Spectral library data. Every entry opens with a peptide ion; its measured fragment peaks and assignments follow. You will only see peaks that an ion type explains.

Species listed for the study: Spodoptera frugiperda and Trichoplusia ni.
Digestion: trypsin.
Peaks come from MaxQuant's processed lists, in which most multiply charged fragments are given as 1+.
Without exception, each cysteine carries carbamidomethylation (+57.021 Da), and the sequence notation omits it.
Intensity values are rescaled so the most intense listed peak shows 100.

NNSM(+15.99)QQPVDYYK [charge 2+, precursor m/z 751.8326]
129.102	30	y1-H2O
130.086	21	y1-NH3
136.076	52	imm Y
147.113	44	y1
212.067	29	b2-NH3
229.093	40	b2
298.115	15	b3-H2O
299.099	13	b3-NH3
310.176	38	y2
312.155	39	internal PVD
316.125	11	b3
473.239	50	y3
475.219	20	internal PVDY
784.387	100	y6
895.421	25	y7-NH3
1023.478	15	y8-NH3
Probability: 99%

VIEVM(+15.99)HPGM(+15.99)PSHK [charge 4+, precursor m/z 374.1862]
110.072	100	imm H
129.102	38	y1-H2O
130.086	17	y1-NH3
147.113	21	y1
185.165	84	a2
213.160	12	b2
215.139	26	internal IE-CO
243.134	12	internal IE
266.162	13	y2-H2O
284.171	18	y2
285.102	15	internal M(+15.99)H
450.246	11	y4-H2O
468.257	43	y4
672.312	9	y6
705.368	68	y7-CH4SO
769.366	65	y7
842.423	10	y8-CH4SO
906.428	18	y8
1053.458	11	y9
Probability: 99%

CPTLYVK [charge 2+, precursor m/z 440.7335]
129.102	77	y1-H2O
130.086	86	y1-NH3
133.043	74	a1
136.076	98	imm Y
147.113	100	y1
197.128	56	internal TL-H2O
199.108	14	internal PT
215.139	42	internal TL
246.181	36	y2
277.154	15	internal LY
312.191	20	y5^2
359.138	15	b3
378.202	20	internal TLY
409.243	38	y3
454.211	19	b4-H2O
475.256	22	internal PTLY
522.329	21	y4
617.275	17	b5-H2O
623.377	31	y5
720.428	52	y6
Probability: 99%